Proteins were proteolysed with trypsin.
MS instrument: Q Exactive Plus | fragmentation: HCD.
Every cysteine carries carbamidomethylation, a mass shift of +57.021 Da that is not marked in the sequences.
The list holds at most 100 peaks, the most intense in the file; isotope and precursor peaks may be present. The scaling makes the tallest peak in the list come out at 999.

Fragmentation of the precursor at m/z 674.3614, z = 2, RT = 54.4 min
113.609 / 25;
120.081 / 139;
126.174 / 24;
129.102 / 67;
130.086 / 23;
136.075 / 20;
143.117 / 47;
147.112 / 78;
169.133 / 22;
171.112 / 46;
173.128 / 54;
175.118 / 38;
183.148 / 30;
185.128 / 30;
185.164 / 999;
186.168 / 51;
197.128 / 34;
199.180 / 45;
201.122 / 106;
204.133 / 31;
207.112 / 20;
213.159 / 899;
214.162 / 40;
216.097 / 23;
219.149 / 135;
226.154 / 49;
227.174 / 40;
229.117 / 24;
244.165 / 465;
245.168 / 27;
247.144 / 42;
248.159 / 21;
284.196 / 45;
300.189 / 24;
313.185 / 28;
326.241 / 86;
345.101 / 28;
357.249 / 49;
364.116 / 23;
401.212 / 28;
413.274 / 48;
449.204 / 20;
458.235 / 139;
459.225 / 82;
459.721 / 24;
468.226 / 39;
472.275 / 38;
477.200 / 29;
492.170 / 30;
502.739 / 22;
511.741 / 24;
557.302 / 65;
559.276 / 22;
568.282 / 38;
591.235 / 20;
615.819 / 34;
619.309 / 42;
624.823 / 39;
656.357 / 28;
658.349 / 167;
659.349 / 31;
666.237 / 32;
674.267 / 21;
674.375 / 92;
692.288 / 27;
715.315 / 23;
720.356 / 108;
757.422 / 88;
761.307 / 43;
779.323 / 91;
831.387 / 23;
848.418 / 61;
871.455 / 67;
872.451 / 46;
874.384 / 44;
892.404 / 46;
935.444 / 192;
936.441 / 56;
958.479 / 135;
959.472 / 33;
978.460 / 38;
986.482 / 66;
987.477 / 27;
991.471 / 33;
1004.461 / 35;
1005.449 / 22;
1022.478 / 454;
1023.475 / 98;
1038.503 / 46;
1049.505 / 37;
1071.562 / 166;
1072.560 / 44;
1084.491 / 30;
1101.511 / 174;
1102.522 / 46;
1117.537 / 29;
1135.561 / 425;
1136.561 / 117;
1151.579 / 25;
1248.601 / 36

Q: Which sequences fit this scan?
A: VILSSQTM(+15.99)DIPK (prob. 99%)

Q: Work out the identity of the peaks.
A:
- a2, 185.16
- b2, 213.16
- y2, 244.17
- y9, 1022.48
- y10, 1135.56
- y8, 935.44
- y10-CH4SO, 1071.56
- y9-CH4SO, 958.48
- y10 isotope, 1136.56
- y6, 720.36
- internal LS, 201.12
- y9 isotope, 1023.48
- b3, 326.24
- y8-H2O^2, 459.23
- y1, 147.11
- y1-H2O, 129.10
- y7, 848.42
- y8 isotope, 936.44
- internal LS-CO, 173.13
- a2 isotope, 186.17
- y2-H2O, 226.15
- y3, 357.25
- b4, 413.27
- internal IL-CO, 199.18
- y10-CH4SO isotope, 1072.56
- y5, 619.31
- internal IL, 227.17
- b2 isotope, 214.16
- y8^2, 468.23
- y11^2, 624.82
- y10^2, 568.28
- y4, 472.28
- y9-H2O, 1004.46
- y11-H2O^2, 615.82
- b9, 991.47
- internal QTM(+15.99)D, 492.17
- internal TM(+15.99)DI, 477.20
- y6-CH4SO, 656.36
- y2 isotope, 245.17
- internal DI, 229.12
- y9^2, 511.74
- y7-NH3, 831.39
- y1-NH3, 130.09
- internal SQ, 216.10
- internal TM(+15.99)D, 364.12
- y9-H2O^2, 502.74
- y10-H2O^2, 559.28
- y9-NH3, 1005.45